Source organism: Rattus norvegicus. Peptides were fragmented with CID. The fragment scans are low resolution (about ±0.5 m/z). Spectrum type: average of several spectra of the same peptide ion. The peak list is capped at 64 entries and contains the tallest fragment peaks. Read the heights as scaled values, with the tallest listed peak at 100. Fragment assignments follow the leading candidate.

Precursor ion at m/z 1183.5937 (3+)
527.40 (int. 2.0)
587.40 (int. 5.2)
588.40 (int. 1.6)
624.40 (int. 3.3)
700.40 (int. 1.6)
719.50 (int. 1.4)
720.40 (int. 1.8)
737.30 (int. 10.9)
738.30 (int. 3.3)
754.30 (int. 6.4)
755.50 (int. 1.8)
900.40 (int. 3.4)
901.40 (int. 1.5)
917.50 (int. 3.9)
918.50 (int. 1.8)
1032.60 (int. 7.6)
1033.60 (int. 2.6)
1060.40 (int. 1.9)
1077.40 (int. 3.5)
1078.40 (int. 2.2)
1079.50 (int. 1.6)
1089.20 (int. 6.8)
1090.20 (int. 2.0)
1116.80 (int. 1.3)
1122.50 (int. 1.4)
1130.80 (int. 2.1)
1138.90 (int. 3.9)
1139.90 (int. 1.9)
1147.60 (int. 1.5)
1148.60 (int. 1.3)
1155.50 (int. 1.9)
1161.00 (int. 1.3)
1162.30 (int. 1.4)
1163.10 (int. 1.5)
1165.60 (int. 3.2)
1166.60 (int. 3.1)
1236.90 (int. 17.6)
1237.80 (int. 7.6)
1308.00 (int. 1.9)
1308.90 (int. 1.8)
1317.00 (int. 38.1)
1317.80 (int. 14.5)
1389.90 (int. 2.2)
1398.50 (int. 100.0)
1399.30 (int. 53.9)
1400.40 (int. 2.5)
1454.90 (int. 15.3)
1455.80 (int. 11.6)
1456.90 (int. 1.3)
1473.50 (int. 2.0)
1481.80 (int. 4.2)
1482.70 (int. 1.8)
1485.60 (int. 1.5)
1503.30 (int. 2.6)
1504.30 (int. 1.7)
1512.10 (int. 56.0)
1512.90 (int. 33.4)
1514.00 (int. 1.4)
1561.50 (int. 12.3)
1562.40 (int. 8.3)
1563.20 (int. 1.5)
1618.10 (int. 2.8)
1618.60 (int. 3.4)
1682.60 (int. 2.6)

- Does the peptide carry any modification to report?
  Yes, it has carbamidomethylation on C9.

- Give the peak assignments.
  {"y5": 587.40, "y18^2": 1032.60, "y19^2": 1089.20, "y20^2": 1138.90, "y22^2": 1236.90, "y23^2": 1317.00, "y24^2": 1398.50, "y25^2": 1454.90, "y26^2": 1512.10, "y27^2": 1561.50, "y28^2": 1618.10, "y29^2": 1682.60, "b7": 754.30, "b8": 917.50, "b9": 1077.40, "b26^2": 1481.80, "b6-NH3": 624.40, "b7-NH3": 737.30, "b8-NH3": 900.40, "y5 isotope": 588.40, "b7-NH3 isotope": 738.30, "b8-NH3 isotope": 901.40, "b8 isotope": 918.50}

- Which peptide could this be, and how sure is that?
  GQELVNIYC(cam)PVVISNAGMFNTYQHLLPESVR
Match confidence: 0.99